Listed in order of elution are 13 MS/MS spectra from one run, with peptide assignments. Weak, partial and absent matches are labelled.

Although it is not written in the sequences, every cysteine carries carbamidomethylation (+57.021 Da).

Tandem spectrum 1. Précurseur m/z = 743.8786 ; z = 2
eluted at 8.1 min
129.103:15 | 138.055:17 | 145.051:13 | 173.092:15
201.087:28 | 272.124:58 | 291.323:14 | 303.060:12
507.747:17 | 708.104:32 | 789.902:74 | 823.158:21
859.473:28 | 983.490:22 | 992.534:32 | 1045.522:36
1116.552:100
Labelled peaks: 129.103 = y1-18; 173.092 = a2; 201.087 = b2; 272.124 = b3; 859.473 = y7; 1045.522 = y9; 1116.552 = y10
Rank 1: EAAVAADDDRKPTK (confidence 90%)
PTMs: none
Theoretical neutral mass: 1485.7423 Da
Error: +0.2 ppm
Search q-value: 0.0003
Protein's organism: Apis mellifera

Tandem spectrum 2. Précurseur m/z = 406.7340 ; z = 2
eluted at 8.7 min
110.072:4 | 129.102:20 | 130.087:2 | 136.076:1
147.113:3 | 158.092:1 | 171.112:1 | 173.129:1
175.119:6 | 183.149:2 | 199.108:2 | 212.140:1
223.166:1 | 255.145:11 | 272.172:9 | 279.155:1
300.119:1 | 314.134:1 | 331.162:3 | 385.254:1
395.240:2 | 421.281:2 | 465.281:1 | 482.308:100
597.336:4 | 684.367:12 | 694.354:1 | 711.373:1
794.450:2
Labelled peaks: 158.092 = y1-17; 175.119 = y1; 199.108 = b2-17; 255.145 = y2-17; 272.172 = y2; 300.119 = SDP internal; 314.134 = b3-17; 331.162 = b3; 385.254 = y3; 465.281 = y4-17; 482.308 = y4; 597.336 = y5; 684.367 = y6
Rank 1: KSDPIPR (confidence 99%)
PTMs: none
Theoretical neutral mass: 811.4552 Da
Error: -2.2 ppm
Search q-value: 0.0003
Protein's organism: Apis mellifera

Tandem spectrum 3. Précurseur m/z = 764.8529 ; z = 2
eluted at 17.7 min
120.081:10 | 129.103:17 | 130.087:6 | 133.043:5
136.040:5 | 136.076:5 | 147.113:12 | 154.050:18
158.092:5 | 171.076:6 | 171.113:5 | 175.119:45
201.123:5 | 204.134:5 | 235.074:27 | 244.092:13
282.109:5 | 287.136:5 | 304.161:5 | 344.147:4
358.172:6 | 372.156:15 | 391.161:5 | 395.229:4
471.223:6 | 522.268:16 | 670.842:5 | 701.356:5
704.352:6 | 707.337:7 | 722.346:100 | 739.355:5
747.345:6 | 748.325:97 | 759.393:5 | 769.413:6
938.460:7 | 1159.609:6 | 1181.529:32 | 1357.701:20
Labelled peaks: 120.081 = immonium F; 129.103 = y1-18; 130.087 = y1-17; 147.113 = y1; 171.076 = b2-64; 235.074 = b2; 244.092 = GGE internal; 395.229 = y3; 722.346 = y6-17; 739.355 = y6; 938.460 = y8; 1181.529 = y11
Rank 1: SM[+15.9949]IGGEQAETNTFK (confidence 90%)
PTMs: oxidation on M2
Theoretical neutral mass: 1527.6875 Da
Error: +2.4 ppm
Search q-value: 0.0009
Protein's organism: Apis mellifera

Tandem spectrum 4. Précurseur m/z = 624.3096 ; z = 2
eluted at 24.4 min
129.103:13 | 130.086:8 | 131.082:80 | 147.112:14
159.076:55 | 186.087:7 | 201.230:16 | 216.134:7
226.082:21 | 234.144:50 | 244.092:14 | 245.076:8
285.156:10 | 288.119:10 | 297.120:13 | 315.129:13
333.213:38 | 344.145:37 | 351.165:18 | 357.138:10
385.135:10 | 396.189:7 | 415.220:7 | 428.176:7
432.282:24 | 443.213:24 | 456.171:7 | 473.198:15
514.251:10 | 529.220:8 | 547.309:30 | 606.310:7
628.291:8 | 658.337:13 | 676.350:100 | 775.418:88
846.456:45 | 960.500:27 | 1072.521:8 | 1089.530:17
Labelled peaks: 129.103 = y1-18; 130.086 = y1-17; 131.082 = a2; 147.112 = y1; 159.076 = b2; 186.087 = NA internal; 216.134 = y2-18; 226.082 = EN-18 internal; 234.144 = y2; 244.092 = EN internal; 245.076 = ED internal; 285.156 = NAV internal; 288.119 = b3; 297.120 = AEN-18 internal; 315.129 = AEN internal; 333.213 = y3; 344.145 = VED internal; 385.135 = b4-17; 415.220 = y8-17^2+; 432.282 = y4; 443.213 = VEDV internal; 456.171 = b5-17; 473.198 = b5; 547.309 = y5; 658.337 = y6-18; 676.350 = y6; 775.418 = y7; 846.456 = y8; 960.500 = y9; 1072.521 = y10-17
Rank 1: SAENAVEDVVSK (confidence 99%)
PTMs: none
Theoretical neutral mass: 1246.6041 Da
Error: +0.4 ppm
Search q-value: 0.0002
Protein's organism: Apis mellifera

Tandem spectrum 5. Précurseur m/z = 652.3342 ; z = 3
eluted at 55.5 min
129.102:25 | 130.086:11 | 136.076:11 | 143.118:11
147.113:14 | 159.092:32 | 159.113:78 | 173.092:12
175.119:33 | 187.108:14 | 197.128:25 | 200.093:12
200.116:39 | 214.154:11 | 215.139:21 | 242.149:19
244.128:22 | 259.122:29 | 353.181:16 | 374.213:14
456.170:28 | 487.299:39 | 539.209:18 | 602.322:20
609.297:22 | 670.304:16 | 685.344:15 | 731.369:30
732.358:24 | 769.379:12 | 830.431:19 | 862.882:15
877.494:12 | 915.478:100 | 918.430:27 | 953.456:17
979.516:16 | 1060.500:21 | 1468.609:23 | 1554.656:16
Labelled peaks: 129.102 = y1-18; 130.086 = y1-17; 147.113 = y1; 159.092 = immonium W; 214.154 = a2; 242.149 = b2; 353.181 = b3-17; 456.170 = PDQD internal; 609.297 = b5-18; 670.304 = PDQDTI internal; 915.478 = y8
Rank 1: QIQEQWNIPDQDTIVK (confidence 60%)

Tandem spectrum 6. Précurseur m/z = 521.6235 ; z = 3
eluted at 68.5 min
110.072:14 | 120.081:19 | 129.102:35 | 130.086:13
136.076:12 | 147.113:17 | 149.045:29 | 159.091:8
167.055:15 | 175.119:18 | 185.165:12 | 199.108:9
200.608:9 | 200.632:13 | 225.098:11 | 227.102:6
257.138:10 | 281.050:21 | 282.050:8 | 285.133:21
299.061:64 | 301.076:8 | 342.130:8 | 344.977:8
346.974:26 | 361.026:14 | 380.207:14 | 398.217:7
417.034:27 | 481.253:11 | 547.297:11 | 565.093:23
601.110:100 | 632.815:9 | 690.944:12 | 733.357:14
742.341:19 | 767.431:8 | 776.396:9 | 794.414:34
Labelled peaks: 120.081 = immonium F; 175.119 = y1; 185.165 = a2; 776.396 = y7-18; 794.414 = y7
Rank 1: VLDVQTLGTSNFLR (confidence 60%)

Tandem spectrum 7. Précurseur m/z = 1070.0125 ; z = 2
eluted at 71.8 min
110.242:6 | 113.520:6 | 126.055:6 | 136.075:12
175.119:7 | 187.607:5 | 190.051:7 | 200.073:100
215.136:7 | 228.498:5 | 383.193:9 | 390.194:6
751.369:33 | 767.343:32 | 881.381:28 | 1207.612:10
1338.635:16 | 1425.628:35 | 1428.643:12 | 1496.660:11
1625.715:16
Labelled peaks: 136.075 = immonium Y; 175.119 = y1; 215.136 = a2; 383.193 = b4-18; 767.343 = y6; 881.381 = y7; 1207.612 = y10; 1338.635 = y11; 1625.715 = y14
Rank 1: EIGTIEASMLNVNPCTAYR (confidence 90%)
PTMs: only the fixed ones
Theoretical neutral mass: 2138.0136 Da
Error: -1.5 ppm
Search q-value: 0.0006
Protein's organism: Apis mellifera

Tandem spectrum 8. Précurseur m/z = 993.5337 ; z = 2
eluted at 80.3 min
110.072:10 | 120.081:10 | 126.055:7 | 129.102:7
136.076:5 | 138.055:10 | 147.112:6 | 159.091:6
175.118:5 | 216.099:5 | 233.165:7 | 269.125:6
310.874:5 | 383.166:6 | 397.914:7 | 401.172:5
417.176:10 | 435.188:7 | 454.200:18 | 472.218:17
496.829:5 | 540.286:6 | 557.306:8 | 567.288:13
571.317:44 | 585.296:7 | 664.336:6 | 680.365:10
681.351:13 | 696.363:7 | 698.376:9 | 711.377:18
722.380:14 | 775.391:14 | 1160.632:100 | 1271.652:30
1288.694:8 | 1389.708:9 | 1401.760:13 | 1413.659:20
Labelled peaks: 129.102 = y1-18; 136.076 = immonium Y; 147.112 = y1; 216.099 = GSA internal; 383.166 = b6-18; 401.172 = b6; 454.200 = b7-18; 472.218 = b7; 557.306 = a8; 567.288 = b8-18; 585.296 = b8; 680.365 = b9-18; 681.351 = PLLDNQ internal; 698.376 = b9; 722.380 = y6; 1160.632 = y10; 1271.652 = y11-17; 1288.694 = y11; 1401.760 = y12
Rank 1: AGGSAGALLQPLLDNQIGYK (confidence 90%)
PTMs: none
Theoretical neutral mass: 1985.0582 Da
Error: -2.7 ppm
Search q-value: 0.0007
Protein's organism: Apis mellifera

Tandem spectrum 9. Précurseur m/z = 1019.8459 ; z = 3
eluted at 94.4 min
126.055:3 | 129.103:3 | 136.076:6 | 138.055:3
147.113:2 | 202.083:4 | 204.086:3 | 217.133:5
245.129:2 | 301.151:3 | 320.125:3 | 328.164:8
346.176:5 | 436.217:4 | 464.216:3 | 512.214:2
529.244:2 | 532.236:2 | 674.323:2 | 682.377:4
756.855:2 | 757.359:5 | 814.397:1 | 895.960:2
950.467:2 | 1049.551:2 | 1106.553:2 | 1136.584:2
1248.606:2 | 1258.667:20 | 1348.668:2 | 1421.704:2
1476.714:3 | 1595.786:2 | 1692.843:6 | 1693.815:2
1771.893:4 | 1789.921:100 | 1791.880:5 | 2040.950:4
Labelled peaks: 129.103 = y1-18; 136.076 = immonium Y; 147.113 = y1; 202.083 = b2; 217.133 = PF-28 internal; 245.129 = PF internal; 328.164 = PFT-18 internal; 346.176 = PFT internal; 529.244 = b5-18; 532.236 = PPSSY internal; 682.377 = y6; 814.397 = b8-18; 1258.667 = y11; 1348.668 = b13-17; 1476.714 = y27-18^2+; 1595.786 = y14; 1692.843 = y15; 1771.893 = y16-18; 1789.921 = y16
Rank 1: SNPFTLTASYSVPPSSYPQTHIGTYTIK (confidence 90%)
PTMs: none
Theoretical neutral mass: 3056.5131 Da
Error: +0.9 ppm
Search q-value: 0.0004

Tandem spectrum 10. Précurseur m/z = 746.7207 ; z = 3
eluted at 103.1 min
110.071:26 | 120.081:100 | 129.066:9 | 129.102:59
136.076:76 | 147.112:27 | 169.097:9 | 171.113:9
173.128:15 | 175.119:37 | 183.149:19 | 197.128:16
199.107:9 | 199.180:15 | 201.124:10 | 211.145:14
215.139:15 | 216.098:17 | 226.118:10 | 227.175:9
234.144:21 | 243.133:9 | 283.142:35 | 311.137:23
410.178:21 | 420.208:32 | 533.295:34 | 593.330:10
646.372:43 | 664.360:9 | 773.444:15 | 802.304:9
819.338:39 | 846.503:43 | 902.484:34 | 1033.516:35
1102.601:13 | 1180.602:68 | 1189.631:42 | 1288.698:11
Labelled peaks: 120.081 = immonium F; 129.066 = GA internal; 129.102 = y1-18; 147.112 = y1; 171.113 = LG internal; 173.128 = SI-28 internal; 199.180 = IL-28 internal; 201.124 = SI internal; 216.098 = QS internal; 227.175 = IL internal; 234.144 = y2; 420.208 = y4; 533.295 = y5; 646.372 = y6; 819.338 = b8-18; 846.503 = y8; 902.484 = y18-17^2+; 1102.601 = y11; 1189.631 = y12; 1288.698 = y13
Rank 1: LCGSGFQSIVSGAQSILLGESK (confidence 90%)
PTMs: only the fixed ones
Theoretical neutral mass: 2237.1362 Da
Error: +1.8 ppm
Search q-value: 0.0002
Protein's organism: Apis mellifera

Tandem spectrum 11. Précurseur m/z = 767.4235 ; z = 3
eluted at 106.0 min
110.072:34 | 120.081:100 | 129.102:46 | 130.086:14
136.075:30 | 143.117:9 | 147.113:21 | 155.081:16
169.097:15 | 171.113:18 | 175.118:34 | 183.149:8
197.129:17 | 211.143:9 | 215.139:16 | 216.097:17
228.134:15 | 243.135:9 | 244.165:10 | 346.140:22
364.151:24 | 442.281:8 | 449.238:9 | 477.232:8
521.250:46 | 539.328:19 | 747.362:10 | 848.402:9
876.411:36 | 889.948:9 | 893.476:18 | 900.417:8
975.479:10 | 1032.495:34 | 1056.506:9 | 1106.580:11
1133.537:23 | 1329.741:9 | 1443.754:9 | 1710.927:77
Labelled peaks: 120.081 = immonium F; 129.102 = y1-18; 130.086 = y1-17; 147.113 = y1; 346.140 = b3-18; 364.151 = b3; 449.238 = a4; 477.232 = b4; 1329.741 = y12; 1443.754 = y13; 1710.927 = y16
Rank 1: FSEIIPGINDTAENLLNAIKK (confidence 90%)
PTMs: none
Theoretical neutral mass: 2299.2424 Da
Error: +2.7 ppm
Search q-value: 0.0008
Protein's organism: Apis mellifera

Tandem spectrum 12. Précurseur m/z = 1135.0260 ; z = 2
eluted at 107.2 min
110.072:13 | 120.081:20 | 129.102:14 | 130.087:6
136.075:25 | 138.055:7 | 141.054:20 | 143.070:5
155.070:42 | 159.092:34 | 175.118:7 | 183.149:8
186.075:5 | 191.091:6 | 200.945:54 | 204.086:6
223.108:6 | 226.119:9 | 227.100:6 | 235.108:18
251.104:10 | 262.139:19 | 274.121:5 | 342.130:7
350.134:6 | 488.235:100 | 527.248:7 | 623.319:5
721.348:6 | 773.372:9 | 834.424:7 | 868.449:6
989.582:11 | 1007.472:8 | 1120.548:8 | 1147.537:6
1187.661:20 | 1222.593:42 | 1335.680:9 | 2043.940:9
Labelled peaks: 120.081 = immonium F; 129.102 = y1-18; 130.087 = y1-17; 136.075 = immonium Y; 159.092 = immonium W; 227.100 = PE internal; 235.108 = a2; 262.139 = y2; 350.134 = b3; 488.235 = y4; 773.372 = y6; 1007.472 = y8; 1120.548 = y9
Rank 1: DFSWSPTDNVLAYWVPEDK (confidence 90%)
PTMs: none
Theoretical neutral mass: 2268.0375 Da
Error: -0.0 ppm
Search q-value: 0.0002
Protein's organism: Apis mellifera

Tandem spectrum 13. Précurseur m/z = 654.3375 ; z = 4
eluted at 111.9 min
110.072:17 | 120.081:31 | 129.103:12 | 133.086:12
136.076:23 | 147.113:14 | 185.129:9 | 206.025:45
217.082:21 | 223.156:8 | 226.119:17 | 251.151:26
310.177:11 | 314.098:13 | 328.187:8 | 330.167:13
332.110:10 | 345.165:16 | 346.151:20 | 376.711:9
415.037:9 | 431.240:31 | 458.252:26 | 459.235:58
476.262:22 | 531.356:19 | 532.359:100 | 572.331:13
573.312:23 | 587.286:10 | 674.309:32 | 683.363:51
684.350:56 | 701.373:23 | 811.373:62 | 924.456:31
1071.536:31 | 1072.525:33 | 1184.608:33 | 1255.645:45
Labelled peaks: 110.072 = immonium H; 120.081 = immonium F; 129.103 = y1-18; 136.076 = immonium Y; 147.113 = y1; 185.129 = LA internal; 217.082 = TD internal; 223.156 = HL-28 internal; 226.119 = b2; 251.151 = HL internal; 310.177 = y2; 314.098 = DSE-18 internal; 330.167 = ITD internal; 332.110 = DSE internal; 345.165 = b3-18; 346.151 = b3-17; 458.252 = b8^2+; 459.235 = b4-17; 476.262 = b4; 573.312 = b5; 587.286 = y4; 674.309 = y5; 683.363 = b6-18; 684.350 = b6-17; 701.373 = b6; 811.373 = y6; 924.456 = y7; 1071.536 = y8; 1184.608 = y9; 1255.645 = y10
Rank 1: QPHLPQITDSELALFLHSNYYK (confidence 99%)
PTMs: none
Theoretical neutral mass: 2613.3227 Da
Error: -0.7 ppm
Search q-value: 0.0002
Protein's organism: Apis mellifera

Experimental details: Origin (species): Apis mellifera. The peptides result from digestion with trypsin. Data were collected on Q Exactive.